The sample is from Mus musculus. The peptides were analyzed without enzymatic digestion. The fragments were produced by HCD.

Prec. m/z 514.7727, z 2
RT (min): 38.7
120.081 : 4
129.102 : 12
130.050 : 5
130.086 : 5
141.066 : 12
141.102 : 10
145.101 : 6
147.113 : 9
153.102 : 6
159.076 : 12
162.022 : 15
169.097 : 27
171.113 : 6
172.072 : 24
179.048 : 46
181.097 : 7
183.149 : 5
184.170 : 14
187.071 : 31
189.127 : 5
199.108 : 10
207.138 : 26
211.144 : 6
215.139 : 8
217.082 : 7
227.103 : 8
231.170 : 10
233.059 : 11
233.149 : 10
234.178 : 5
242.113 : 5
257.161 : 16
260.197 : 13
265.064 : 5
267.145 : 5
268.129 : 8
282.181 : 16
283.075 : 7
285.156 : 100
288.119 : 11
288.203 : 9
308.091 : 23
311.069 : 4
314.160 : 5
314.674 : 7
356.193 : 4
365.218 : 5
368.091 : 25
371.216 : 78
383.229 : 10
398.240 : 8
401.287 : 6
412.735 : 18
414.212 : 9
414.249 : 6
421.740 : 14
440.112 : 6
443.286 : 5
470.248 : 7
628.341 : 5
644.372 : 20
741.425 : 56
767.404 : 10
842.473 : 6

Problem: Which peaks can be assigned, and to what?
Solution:
| m/z | ion |
|---|---|
| 371.216 | y6^2 |
| 741.425 | y6 |
| 187.071 | b2 |
| 644.372 | y5 |
| 412.735 | y7-H2O^2 |
| 421.740 | y7^2 |
| 159.076 | a2 |
| 288.119 | b3 |
| 288.203 | y2 |
| 470.248 | y8-H2O^2 |
| 842.473 | y7 |
| 401.287 | y3 |

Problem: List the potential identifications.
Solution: ADTPENLRL (secure, 98%)

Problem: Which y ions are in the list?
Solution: y2, y3, y5, y6 and y7.